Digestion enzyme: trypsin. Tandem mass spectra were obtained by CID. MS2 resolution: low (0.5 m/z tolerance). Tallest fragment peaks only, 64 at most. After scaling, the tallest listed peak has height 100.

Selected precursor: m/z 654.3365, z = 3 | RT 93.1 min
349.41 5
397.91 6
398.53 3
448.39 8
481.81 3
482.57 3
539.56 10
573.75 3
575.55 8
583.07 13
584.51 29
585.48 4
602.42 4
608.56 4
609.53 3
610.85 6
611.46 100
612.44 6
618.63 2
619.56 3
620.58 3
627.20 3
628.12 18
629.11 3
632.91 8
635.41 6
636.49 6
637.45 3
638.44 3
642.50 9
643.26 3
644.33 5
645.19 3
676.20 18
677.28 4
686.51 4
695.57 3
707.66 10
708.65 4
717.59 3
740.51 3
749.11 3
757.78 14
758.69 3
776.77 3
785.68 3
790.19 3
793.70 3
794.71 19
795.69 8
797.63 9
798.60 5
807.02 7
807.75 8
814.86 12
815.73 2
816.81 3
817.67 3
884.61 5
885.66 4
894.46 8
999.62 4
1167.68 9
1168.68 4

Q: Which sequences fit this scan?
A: LRLPQVSPADSGEYVC[Carbamidomethyl]R[Methyl]
Estimated probability: 0.90

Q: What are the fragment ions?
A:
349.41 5 y(2)
397.91 6 ?
398.53 3 ?
448.39 8 y(3)
481.81 3 ?
482.57 3 ?
539.56 10 b(10)++
573.75 3 ?
575.55 8 ?
583.07 13 b(11)++
584.51 29 y(10)++
585.48 4 ?
602.42 4 ?
608.56 4 b(5)
609.53 3 ?
610.85 6 ?
611.46 100 y(4)
612.44 6 y(4) 13C
618.63 2 ?
619.56 3 ?
620.58 3 ?
627.20 3 ?
628.12 18 y(11)++
629.11 3 ?
632.91 8 ?
635.41 6 ?
636.49 6 ?
637.45 3 ?
638.44 3 ?
642.50 9 ?
643.26 3 ?
644.33 5 ?
645.19 3 ?
676.20 18 b(13)++
677.28 4 ?
686.51 4 ?
695.57 3 ?
707.66 10 b(6)
708.65 4 b(6) 13C
717.59 3 ?
740.51 3 y(5)
749.11 3 ?
757.78 14 b(14)++
758.69 3 ?
776.77 3 ?
785.68 3 ?
790.19 3 y(14)++
793.70 3 ?
794.71 19 b(7)
795.69 8 b(7) 13C
797.63 9 y(6)
798.60 5 y(6) 13C
807.02 7 b(15)++
807.75 8 ?
814.86 12 ?
815.73 2 ?
816.81 3 ?
817.67 3 ?
884.61 5 y(7)
885.66 4 ?
894.46 8 ?
999.62 4 y(8)
1167.68 9 y(10)
1168.68 4 y(10) 13C